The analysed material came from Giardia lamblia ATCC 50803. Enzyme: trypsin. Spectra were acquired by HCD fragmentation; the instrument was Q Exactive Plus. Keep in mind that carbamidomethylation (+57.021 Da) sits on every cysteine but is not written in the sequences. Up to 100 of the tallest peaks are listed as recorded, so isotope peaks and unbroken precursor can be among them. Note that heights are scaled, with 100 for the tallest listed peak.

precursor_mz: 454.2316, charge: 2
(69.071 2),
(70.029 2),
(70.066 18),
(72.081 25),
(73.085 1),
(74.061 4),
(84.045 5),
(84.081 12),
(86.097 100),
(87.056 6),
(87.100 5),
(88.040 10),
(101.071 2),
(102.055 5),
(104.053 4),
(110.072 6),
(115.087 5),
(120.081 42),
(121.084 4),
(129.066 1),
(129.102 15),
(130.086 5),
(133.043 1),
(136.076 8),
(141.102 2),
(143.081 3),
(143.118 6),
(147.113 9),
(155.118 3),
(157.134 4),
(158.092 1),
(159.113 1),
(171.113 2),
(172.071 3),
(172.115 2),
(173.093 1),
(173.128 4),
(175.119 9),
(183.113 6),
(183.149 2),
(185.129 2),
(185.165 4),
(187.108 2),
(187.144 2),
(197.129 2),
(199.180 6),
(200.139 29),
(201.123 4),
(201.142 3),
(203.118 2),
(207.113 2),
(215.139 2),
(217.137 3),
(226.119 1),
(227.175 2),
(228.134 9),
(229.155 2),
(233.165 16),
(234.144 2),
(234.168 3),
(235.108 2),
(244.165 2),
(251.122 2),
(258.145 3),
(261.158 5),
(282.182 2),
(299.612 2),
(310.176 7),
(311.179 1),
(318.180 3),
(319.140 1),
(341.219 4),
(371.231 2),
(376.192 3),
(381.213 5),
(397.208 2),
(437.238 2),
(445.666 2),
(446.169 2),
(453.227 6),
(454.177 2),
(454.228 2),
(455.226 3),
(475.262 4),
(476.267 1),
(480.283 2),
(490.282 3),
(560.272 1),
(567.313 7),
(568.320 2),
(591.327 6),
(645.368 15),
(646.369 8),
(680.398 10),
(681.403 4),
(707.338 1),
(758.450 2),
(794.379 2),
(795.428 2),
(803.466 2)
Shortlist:
1) LSFYSYK | confident, 99%
Chemical formula: C45H62N8O12
Explained intensity: 40%
Species: Giardia intestinalis
Order not shown by the fragments: none
Assigned peaks: 84.081 imm. K-NH3 | 86.097 imm. L/I | 87.100 imm. L/I isotope | 120.081 imm. F | 121.084 imm. F isotope | 129.102 y1-H2O | 130.086 y1-NH3 | 136.076 imm. Y | 147.113 y1 | 173.128 a2 | 183.113 b2-H2O | 201.123 b2 | 310.176 y2 | 311.179 y2 isotope | 397.208 y3 | 454.228 prec^2 | 560.272 y4 | 707.338 y5 | 794.379 y6